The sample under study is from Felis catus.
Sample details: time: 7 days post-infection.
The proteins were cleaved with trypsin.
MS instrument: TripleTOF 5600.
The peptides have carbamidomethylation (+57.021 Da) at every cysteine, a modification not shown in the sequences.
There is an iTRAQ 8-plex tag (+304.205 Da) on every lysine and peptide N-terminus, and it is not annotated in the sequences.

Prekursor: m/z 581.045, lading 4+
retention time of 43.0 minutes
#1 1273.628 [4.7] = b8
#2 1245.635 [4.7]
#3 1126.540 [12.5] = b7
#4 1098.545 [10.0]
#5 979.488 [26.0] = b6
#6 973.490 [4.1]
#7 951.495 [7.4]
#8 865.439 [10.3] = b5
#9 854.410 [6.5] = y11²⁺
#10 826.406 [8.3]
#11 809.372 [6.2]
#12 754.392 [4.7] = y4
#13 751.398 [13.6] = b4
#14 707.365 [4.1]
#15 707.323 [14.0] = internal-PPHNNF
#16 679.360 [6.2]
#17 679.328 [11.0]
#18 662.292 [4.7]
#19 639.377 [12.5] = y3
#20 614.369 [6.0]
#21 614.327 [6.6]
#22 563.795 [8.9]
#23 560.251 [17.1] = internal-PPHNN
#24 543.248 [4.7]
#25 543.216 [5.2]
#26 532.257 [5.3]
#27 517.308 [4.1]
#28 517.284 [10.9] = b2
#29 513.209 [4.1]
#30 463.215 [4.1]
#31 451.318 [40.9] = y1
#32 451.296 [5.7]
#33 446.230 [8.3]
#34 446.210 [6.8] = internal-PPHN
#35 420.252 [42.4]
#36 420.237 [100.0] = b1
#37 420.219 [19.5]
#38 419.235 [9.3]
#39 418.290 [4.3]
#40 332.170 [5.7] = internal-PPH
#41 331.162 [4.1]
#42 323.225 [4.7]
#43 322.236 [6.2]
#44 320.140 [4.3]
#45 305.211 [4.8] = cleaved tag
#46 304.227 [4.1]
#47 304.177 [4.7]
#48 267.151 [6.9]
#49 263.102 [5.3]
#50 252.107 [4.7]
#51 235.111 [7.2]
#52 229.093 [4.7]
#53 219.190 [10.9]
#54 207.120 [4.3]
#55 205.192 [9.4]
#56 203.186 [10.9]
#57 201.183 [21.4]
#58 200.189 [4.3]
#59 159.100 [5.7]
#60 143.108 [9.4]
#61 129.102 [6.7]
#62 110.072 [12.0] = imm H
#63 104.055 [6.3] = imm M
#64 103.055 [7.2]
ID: DPPHNNFFFFDGMK - near certain, 99%
PTMs: only the fixed ones; Formula: C95[13C]14H153N25[15N]2O27S; Theoretical neutral mass: 2320.1560 Da; Intensity explained: 47%; Bonds covered: 11 of 13; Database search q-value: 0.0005; Measured neutral mass: 2320.151 Da; Residues whose order the peaks leave open: G12-M13